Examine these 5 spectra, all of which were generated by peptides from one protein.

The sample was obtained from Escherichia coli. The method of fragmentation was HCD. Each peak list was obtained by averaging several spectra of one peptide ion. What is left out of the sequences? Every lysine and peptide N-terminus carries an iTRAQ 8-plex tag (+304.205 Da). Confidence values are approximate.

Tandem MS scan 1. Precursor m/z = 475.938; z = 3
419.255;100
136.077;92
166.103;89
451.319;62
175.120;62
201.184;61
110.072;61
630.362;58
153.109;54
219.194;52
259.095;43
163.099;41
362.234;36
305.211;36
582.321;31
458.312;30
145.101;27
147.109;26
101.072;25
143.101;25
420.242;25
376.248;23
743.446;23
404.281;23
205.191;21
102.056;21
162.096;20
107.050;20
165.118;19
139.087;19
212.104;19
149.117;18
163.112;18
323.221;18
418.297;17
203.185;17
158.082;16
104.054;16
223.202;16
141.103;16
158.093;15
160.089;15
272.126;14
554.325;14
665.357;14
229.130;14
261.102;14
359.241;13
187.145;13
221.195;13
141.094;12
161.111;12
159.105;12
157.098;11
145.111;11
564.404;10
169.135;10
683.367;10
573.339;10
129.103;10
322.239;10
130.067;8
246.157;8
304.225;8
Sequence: NYTIGDVIAR
Confidence: 99%
Explained peaks: {"175.120": "y1", "246.157": "y2", "359.241": "y3", "458.312": "y4", "573.339": "y5", "630.362": "y6", "743.446": "y7", "419.255": "b1", "582.321": "b2", "683.367": "b3", "158.093": "y1-NH3", "229.130": "y2-NH3", "665.357": "b3-H2O", "554.325": "a2", "272.126": "internal GDV", "136.077": "imm(Y)", "305.211": "cleaved tag"}

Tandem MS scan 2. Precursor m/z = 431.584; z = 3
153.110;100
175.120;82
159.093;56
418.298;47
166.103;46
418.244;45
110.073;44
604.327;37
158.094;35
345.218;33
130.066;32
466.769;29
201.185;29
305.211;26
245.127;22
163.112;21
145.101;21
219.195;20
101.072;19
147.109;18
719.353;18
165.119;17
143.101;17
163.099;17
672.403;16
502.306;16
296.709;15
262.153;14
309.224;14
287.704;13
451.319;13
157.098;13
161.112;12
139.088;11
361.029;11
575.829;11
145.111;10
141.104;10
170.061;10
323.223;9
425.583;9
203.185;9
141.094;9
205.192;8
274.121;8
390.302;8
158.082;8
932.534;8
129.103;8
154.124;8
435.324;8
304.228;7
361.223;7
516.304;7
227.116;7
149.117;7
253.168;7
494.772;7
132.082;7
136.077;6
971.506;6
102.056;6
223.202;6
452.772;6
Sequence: LRDWGVSR
Confidence: 99%
Explained peaks: {"175.120": "y1", "262.153": "y2", "361.223": "y3", "418.244": "y4", "604.327": "y5", "719.353": "y6", "418.298": "b1", "287.704": "b2++", "345.218": "b3++", "932.534": "b5", "466.769": "b5++", "516.304": "b6++", "158.094": "y1-NH3", "245.127": "y2-NH3", "672.403": "b3-NH3", "390.302": "a1", "425.583": "precursor-H2O+++", "129.103": "internal GV-CO", "157.098": "internal GV", "159.093": "imm(W)", "305.211": "cleaved tag"}

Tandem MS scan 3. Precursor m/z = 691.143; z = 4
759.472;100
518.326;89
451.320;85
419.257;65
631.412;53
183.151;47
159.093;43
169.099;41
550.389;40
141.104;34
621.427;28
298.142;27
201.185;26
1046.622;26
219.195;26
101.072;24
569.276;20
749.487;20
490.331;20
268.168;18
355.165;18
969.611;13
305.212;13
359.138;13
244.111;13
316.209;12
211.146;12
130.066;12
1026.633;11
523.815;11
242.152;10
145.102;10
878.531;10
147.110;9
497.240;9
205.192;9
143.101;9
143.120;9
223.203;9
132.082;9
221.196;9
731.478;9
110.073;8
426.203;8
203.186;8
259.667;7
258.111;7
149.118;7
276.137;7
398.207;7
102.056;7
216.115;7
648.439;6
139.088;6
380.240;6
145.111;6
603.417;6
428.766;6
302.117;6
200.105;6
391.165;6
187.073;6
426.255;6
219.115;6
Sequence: NVLQPIGWDAFGLPAEGAAVK
Confidence: 99%
Explained peaks: {"451.320": "y1", "550.389": "y2", "621.427": "y3", "749.487": "y5", "878.531": "y6", "1046.622": "y8", "523.815": "y8++", "419.257": "b1", "518.326": "b2", "631.412": "b3", "759.472": "b4", "969.611": "b6", "1026.633": "b7", "490.331": "a2", "603.417": "a3", "731.478": "a4", "141.104": "internal PA-CO", "169.099": "internal PA", "183.151": "internal PI-CO", "187.073": "internal DA", "200.105": "internal GAA", "211.146": "internal PI", "216.115": "internal GW-CO", "219.115": "internal AF", "242.152": "internal LQ", "244.111": "internal GW", "258.111": "internal AEG", "268.168": "internal PIG", "276.137": "internal AFG", "298.142": "internal PAE", "302.117": "internal WD", "355.165": "internal PAEG", "359.138": "internal GWD", "391.165": "internal DAFG", "426.203": "internal PAEGA", "497.240": "internal PAEGAA", "569.276": "internal PIGWD", "101.072": "imm(Q)", "102.056": "imm(E)", "159.093": "imm(W)", "305.212": "cleaved tag"}

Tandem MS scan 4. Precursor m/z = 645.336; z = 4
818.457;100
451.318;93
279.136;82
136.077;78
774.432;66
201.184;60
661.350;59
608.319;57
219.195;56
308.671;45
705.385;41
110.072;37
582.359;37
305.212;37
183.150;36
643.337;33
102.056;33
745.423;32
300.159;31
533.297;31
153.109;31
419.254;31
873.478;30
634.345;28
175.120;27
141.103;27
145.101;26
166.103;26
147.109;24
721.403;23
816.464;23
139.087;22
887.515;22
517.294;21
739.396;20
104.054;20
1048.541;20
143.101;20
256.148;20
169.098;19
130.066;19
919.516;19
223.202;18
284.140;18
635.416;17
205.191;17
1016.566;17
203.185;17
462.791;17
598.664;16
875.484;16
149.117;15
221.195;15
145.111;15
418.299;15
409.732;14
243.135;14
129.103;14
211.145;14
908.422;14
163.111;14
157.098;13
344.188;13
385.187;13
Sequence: NNTAPAPWTYDNIAYMK
Confidence: 99%
Explained peaks: {"451.318": "y1", "582.359": "y2", "745.423": "y3", "816.464": "y4", "661.350": "y8++", "419.254": "b1", "533.297": "b2", "634.345": "b3", "705.385": "b4", "873.478": "b6", "385.187": "internal PWT", "104.054": "imm(M)", "136.077": "imm(Y)", "305.212": "cleaved tag"}

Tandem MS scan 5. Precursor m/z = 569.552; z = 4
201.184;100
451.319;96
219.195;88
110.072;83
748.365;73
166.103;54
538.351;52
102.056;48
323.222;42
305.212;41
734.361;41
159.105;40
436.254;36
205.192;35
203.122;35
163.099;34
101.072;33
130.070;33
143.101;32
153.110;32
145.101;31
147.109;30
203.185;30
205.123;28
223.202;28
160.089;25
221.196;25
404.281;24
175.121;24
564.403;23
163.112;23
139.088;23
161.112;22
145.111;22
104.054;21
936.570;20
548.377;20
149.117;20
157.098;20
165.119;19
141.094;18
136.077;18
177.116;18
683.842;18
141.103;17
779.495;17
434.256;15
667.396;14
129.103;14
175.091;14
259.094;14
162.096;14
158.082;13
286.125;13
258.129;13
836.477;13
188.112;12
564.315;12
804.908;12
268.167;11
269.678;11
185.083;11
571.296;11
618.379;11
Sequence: MQEQYRPEEIESK
Confidence: 99%
Explained peaks: {"451.319": "y1", "538.351": "y2", "269.678": "y2++", "667.396": "y3", "571.296": "y11+++", "436.254": "b1", "564.315": "b2", "683.842": "b8++", "748.365": "b9++", "804.908": "b10++", "101.072": "imm(Q)", "102.056": "imm(E)", "104.054": "imm(M)", "136.077": "imm(Y)", "305.212": "cleaved tag"}

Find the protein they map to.
Leucine--tRNA ligase (leuS, P07813).

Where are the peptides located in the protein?
MQEQYRPEEIESK (1-13), NYTIGDVIAR (55-64), NVLQPIGWDAFGLPAEGAAVK (72-92), NNTAPAPWTYDNIAYMK (93-109), LRDWGVSR (417-424).

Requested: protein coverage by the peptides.
The peptides cover 69 of the 860 residues, i.e. 8%.